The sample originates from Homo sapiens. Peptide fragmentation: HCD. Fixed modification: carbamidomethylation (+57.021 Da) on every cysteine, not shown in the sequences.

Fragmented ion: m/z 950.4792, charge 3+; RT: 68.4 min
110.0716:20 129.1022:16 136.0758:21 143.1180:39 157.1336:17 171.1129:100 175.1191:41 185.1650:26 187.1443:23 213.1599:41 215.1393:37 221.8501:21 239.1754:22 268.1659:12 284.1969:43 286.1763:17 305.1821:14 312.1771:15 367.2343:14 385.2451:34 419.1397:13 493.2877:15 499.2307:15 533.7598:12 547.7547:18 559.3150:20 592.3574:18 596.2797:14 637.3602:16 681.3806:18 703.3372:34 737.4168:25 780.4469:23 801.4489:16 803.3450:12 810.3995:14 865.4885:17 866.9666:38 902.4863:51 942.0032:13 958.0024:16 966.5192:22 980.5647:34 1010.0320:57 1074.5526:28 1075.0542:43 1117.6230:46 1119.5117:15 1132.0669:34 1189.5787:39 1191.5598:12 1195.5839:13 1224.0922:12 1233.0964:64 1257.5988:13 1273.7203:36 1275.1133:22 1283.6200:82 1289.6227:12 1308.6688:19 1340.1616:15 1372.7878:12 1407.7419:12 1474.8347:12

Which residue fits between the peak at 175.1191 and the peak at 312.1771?
The match is histidine (H): gap 137.0580, residue mass 137.0589.

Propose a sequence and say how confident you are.
  VAITSDDESQAMQTVGVHSIVQQLHR (prob. 99%)

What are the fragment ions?
175.12 (y1), 312.18 (y2), 681.38 (y5), 780.45 (y6), 980.56 (y8), 1117.62 (y9), 559.32 (y9 2+), 1273.72 (y11), 637.36 (y11 2+), 1372.79 (y12), 737.42 (y13 2+), 801.45 (y14 2+), 866.97 (y15 2+), 902.49 (y16 2+), 966.52 (y17 2+), 1010.03 (y18 2+), 1074.55 (y19 2+), 1132.07 (y20 2+), 1189.58 (y21 2+), 1233.10 (y22 2+), 1283.62 (y23 2+), 1340.16 (y24 2+), 171.11 (b2), 284.20 (b3), 385.25 (b4), 958.00 (y17-NH3 2+), 1224.09 (y22-H2O 2+), 1275.11 (y23-NH3 2+), 367.23 (b4-H2O), 143.12 (a2), 185.17 (int(IV-CO)), 187.14 (int(IT-CO)), 213.16 (int(IV)), 215.14 (int(IT)), 268.17 (int(AIT-H2O)), 286.18 (int(AIT)), 419.14 (int(TSDD)), 110.07 (immonium H), 1075.05 (y19 2+ isotope)

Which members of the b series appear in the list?
b2, b3 and b4.

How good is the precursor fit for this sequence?
The computed m/z is 950.4785; the error is therefore +0.7 ppm.

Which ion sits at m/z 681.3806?
m/z 681.3806 is due to y5, that is, the last 5 residues (QQLHR), charge 1+.

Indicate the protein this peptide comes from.
Ribosomal protein S6 kinase alpha-3 (RPS6KA3, P51812), residues 388 to 413.